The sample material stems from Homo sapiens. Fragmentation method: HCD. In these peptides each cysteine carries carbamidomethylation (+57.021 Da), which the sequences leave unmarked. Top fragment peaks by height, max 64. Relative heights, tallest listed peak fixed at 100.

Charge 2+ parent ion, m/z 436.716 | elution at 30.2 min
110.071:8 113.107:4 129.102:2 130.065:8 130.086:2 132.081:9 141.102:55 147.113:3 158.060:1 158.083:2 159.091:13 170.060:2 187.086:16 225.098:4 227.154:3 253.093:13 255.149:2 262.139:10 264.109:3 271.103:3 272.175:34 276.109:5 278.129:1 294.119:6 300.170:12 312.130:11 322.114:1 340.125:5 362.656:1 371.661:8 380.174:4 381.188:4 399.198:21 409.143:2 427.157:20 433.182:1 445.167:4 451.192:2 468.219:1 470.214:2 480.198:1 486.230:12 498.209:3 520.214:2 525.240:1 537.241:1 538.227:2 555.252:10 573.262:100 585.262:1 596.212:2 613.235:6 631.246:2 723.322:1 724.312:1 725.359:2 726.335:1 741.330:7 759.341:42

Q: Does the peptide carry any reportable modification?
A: No modifications to list.

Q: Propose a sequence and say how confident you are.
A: LWSSHDK 0.99

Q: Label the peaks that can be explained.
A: 110.071 is Imm-H, 129.102 is y1-H2O, 130.086 is y1-NH3, 147.113 is y1, 159.091 is Imm-W, 225.098 is int. SH, 253.093 is int. HD, 262.139 is y2, 272.175 is a2, 278.129 is y5-H2O++, 294.119 is int. SSH-H2O, 300.170 is b2, 312.130 is int. SSH, 322.114 is int. SHD-H2O, 340.125 is int. SHD, 371.661 is y6-NH3++, 380.174 is y6++, 381.188 is y3-H2O, 399.198 is y3, 427.157 is int. SSHD, 468.219 is y4-H2O, 486.230 is y4, 498.209 is int. WSSH, 555.252 is y5-H2O, 573.262 is y5, 741.330 is y6-H2O, 759.341 is y6

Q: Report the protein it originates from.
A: Serine hydroxymethyltransferase, cytosolic (SHMT1, P34896), residues 14 to 20.

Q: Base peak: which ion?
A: That's y5 at m/z 573.262, in other words the last 5 residues (SSHDK), charge 1+.

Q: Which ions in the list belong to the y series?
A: y1, y2, y3, y4, y5 and y6.

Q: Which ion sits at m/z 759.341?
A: The ion observed at m/z 759.341 is y6. It represents the last 6 residues (WSSHDK), charge 1+.